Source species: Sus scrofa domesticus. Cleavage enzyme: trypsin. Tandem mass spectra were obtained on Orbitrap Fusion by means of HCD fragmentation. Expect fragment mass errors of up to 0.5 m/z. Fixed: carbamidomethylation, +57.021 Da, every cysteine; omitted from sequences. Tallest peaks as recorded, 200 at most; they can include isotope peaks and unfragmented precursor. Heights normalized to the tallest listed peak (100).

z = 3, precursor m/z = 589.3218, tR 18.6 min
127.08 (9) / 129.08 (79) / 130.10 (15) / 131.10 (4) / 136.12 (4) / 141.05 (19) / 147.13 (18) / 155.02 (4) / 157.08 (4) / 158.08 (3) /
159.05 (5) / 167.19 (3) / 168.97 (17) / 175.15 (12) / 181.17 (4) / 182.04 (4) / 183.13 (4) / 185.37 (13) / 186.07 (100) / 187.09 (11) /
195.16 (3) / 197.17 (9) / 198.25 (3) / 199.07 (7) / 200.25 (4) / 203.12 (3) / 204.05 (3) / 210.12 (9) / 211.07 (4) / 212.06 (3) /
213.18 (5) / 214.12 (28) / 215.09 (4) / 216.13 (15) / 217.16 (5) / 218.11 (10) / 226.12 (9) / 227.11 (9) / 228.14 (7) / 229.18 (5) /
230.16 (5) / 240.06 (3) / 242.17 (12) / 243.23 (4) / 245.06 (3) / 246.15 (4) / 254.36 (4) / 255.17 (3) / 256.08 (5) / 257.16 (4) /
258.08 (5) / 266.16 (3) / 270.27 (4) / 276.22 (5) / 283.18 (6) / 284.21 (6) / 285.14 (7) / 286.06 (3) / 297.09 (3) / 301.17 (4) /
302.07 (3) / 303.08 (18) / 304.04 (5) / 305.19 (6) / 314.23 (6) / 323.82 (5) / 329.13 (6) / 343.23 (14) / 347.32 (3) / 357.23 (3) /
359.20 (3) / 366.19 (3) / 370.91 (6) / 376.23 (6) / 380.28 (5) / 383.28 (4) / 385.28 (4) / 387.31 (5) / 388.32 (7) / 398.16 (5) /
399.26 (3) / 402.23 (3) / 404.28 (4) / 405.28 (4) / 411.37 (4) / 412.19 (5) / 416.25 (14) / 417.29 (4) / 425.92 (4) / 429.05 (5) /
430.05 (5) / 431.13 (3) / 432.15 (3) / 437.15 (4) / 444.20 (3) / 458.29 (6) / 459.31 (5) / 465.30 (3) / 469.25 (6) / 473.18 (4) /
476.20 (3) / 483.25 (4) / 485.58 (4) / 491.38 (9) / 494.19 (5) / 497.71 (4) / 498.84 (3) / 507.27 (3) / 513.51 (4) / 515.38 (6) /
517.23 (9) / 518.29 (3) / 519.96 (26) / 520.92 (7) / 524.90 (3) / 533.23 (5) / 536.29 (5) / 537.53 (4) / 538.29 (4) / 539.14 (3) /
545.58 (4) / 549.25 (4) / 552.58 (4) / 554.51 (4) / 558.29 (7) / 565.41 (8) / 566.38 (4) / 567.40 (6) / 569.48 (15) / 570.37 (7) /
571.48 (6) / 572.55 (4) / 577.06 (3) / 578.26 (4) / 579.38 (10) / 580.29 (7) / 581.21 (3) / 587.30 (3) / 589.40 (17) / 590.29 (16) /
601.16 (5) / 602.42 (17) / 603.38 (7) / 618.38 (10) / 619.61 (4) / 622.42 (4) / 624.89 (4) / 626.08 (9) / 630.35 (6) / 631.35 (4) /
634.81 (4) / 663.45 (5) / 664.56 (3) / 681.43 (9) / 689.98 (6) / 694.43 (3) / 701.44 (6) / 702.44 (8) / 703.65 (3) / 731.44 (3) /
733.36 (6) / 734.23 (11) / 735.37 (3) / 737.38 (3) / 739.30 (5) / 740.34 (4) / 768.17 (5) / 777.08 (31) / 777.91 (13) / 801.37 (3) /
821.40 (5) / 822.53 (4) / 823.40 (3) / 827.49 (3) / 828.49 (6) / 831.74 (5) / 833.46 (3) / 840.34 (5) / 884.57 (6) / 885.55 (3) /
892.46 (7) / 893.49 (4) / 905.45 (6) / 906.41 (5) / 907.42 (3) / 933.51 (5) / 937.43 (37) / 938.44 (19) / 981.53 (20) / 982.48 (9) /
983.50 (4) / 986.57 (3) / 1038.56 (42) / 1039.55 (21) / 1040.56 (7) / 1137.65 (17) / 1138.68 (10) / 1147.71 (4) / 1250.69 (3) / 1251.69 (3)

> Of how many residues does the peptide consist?
A total of 18 residues.

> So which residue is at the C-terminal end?
Lysine, i.e. K.

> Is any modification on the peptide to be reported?
Negative.

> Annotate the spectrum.
- 129.08: y1-H2O
- 147.13: y1
- 186.07: a2
- 197.17: b2-NH3
- 214.12: b2
- 218.11: y2
- 301.17: b3
- 305.19: y3
- 376.23: y4
- 491.38: y10^2+
- 519.96: y11^2+
- 569.48: y12^2+
- 602.42: y6
- 603.38: y6 isotope
- 626.08: y13^2+
- 777.08: y16^2+
- 827.49: y8
- 884.57: y9
- 885.55: y9 isotope
- 981.53: y10
- 982.48: y10 isotope
- 1038.56: y11
- 1039.55: y11 isotope
- 1137.65: y12
- 1138.68: y12 isotope
- 1250.69: y13

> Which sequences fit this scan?
NVSSQIVGPGPKPEASAK
Estimated probability: 99%

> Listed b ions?
b2 and b3.